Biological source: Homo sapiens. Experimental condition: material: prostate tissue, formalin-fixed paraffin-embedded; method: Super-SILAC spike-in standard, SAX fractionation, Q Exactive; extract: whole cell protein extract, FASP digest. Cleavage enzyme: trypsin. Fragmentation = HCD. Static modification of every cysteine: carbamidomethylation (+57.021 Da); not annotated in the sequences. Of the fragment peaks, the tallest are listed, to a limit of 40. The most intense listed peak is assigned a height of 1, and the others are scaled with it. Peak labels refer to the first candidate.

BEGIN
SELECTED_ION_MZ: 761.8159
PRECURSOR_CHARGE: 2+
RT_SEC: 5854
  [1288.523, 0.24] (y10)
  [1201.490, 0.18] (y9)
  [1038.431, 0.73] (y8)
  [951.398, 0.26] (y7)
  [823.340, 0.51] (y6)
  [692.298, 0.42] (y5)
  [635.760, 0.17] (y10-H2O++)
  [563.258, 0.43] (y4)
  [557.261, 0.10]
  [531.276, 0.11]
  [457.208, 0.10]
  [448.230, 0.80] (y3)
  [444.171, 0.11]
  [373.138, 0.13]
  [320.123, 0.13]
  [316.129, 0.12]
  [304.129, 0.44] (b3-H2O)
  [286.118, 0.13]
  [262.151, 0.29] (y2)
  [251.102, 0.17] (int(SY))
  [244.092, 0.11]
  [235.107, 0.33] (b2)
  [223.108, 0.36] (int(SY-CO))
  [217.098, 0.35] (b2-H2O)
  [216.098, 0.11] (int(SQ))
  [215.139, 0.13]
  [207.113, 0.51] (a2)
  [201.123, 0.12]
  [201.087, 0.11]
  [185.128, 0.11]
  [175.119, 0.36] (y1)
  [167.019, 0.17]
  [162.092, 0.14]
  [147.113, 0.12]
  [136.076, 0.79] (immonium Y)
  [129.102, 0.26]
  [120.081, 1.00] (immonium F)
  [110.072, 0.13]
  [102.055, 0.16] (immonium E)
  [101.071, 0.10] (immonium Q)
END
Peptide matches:
#1 FSSYSQMEN[Deamidated]WSR | high
Mods: deamidation on N9; Molecular formula: C66H91N17O23S; Error: -1.4 ppm; Bonds covered: 10 of 11; From protein: Plakophilin-1 (PKP1, Q13835); Residues: 117-128; Observed mass: 1521.617 Da; Order taken from the database: F1-S2